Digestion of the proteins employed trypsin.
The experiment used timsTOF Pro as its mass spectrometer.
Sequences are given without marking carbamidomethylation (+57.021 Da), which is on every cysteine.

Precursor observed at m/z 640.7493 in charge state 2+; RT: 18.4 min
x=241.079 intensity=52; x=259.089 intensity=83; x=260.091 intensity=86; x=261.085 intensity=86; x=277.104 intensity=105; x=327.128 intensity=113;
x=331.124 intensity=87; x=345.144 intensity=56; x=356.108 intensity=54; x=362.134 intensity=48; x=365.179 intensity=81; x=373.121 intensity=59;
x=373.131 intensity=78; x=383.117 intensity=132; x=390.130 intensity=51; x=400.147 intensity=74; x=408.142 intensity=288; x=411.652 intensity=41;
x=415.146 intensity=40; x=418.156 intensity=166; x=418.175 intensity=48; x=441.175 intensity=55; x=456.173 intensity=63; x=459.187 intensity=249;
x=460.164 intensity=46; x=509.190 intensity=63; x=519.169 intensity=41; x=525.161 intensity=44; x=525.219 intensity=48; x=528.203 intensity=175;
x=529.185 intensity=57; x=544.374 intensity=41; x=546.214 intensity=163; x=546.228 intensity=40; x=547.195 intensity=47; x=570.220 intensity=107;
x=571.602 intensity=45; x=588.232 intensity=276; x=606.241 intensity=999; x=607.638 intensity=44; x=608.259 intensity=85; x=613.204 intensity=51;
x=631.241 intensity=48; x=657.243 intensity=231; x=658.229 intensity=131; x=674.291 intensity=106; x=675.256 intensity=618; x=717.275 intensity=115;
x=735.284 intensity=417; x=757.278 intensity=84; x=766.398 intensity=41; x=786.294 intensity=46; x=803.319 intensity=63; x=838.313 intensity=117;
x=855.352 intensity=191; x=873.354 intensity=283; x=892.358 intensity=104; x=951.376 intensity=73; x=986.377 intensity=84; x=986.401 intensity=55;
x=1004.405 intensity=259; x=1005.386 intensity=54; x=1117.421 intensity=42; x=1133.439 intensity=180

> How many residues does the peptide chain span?
11 residues in total.

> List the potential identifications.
{"SDQSQEPTMEE": "high"}

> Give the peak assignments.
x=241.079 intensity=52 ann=unknown; x=259.089 intensity=83 ann=y(2)-H2O; x=260.091 intensity=86 ann=unknown; x=261.085 intensity=86 ann=unknown; x=277.104 intensity=105 ann=y(2); x=327.128 intensity=113 ann=unknown;
x=331.124 intensity=87 ann=b(3); x=345.144 intensity=56 ann=unknown; x=356.108 intensity=54 ann=unknown; x=362.134 intensity=48 ann=int(TME); x=365.179 intensity=81 ann=unknown; x=373.121 intensity=59 ann=unknown;
x=373.131 intensity=78 ann=unknown; x=383.117 intensity=132 ann=unknown; x=390.130 intensity=51 ann=y(3)-H2O; x=400.147 intensity=74 ann=b(4)-H2O; x=408.142 intensity=288 ann=y(3); x=411.652 intensity=41 ann=unknown;
x=415.146 intensity=40 ann=unknown; x=418.156 intensity=166 ann=b(4); x=418.175 intensity=48 ann=unknown; x=441.175 intensity=55 ann=unknown; x=456.173 intensity=63 ann=unknown; x=459.187 intensity=249 ann=int(EPTM);
x=460.164 intensity=46 ann=unknown; x=509.190 intensity=63 ann=y(4); x=519.169 intensity=41 ann=unknown; x=525.161 intensity=44 ann=unknown; x=525.219 intensity=48 ann=unknown; x=528.203 intensity=175 ann=b(5)-H2O;
x=529.185 intensity=57 ann=b(5)-NH3; x=544.374 intensity=41 ann=unknown; x=546.214 intensity=163 ann=b(5); x=546.228 intensity=40 ann=unknown; x=547.195 intensity=47 ann=unknown; x=570.220 intensity=107 ann=unknown;
x=571.602 intensity=45 ann=unknown; x=588.232 intensity=276 ann=y(5)-H2O; x=606.241 intensity=999 ann=y(5); x=607.638 intensity=44 ann=unknown; x=608.259 intensity=85 ann=unknown; x=613.204 intensity=51 ann=unknown;
x=631.241 intensity=48 ann=unknown; x=657.243 intensity=231 ann=b(6)-H2O; x=658.229 intensity=131 ann=b(6)-NH3; x=674.291 intensity=106 ann=unknown; x=675.256 intensity=618 ann=b(6); x=717.275 intensity=115 ann=y(6)-H2O;
x=735.284 intensity=417 ann=y(6); x=757.278 intensity=84 ann=unknown; x=766.398 intensity=41 ann=unknown; x=786.294 intensity=46 ann=unknown; x=803.319 intensity=63 ann=unknown; x=838.313 intensity=117 ann=unknown;
x=855.352 intensity=191 ann=b(8)-H2O; x=873.354 intensity=283 ann=b(8); x=892.358 intensity=104 ann=unknown; x=951.376 intensity=73 ann=unknown; x=986.377 intensity=84 ann=b(9)-H2O; x=986.401 intensity=55 ann=unknown;
x=1004.405 intensity=259 ann=b(9); x=1005.386 intensity=54 ann=unknown; x=1117.421 intensity=42 ann=unknown; x=1133.439 intensity=180 ann=b(10)

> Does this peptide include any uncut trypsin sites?
It has none.

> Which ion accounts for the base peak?
That's y(5) at m/z 606.241, in other words the last 5 residues (PTMEE), charge 1+.

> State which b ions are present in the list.
b3, b4, b5, b6, b8, b9 and b10.